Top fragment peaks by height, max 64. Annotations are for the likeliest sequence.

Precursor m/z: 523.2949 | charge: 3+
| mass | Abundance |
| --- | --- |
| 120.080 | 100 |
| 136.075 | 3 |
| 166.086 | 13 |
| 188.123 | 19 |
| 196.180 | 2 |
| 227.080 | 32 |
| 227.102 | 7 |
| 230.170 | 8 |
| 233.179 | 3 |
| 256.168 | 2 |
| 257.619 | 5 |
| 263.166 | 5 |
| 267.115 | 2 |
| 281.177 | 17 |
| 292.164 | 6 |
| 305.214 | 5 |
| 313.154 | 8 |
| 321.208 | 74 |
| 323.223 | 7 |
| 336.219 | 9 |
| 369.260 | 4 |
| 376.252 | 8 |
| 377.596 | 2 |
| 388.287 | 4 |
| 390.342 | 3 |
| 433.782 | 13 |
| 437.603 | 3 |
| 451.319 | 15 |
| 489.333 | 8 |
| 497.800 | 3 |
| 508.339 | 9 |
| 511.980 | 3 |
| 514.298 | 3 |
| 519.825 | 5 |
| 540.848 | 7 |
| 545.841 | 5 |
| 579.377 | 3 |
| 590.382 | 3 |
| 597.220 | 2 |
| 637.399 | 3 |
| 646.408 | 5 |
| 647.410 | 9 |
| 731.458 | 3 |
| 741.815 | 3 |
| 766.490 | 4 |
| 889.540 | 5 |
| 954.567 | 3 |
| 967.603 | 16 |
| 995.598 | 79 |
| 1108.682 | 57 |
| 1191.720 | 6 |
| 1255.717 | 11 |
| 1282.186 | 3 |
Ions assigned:
120.080: imm F
995.598: b(3)+
1108.682: b(4)+
967.603: a(3)+
433.782: b(2)++
166.086: y(1)+
1255.717: b(5)+
313.154: y(2)+
1191.720: b(5)-CH4SO+
545.841: b(4)-H2O++
305.214: tag ion
369.260: b(1)++
Top candidate: [TMTpro]-K[TMTpro]EELM[Oxidation]FF
Confidence in the match: high
Modified residues: a TMTpro tag on the N-terminus, a TMTpro tag on K1 and oxidation on M5
Formula: C61[13C]14H116N10[15N]4O19S
Calculated mass: 1566.8613 Da
Bond coverage: 6 of 6
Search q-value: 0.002
Measured neutral mass: 1566.863 Da

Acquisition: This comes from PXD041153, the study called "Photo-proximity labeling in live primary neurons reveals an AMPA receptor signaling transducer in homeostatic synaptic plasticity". Derived from Rattus norvegicus. The sample: material: primary neurons. Cleaved with trypsin. Data were collected on Orbitrap Exploris 480. The software merged each recognised isotope cluster into one peak at charge 1.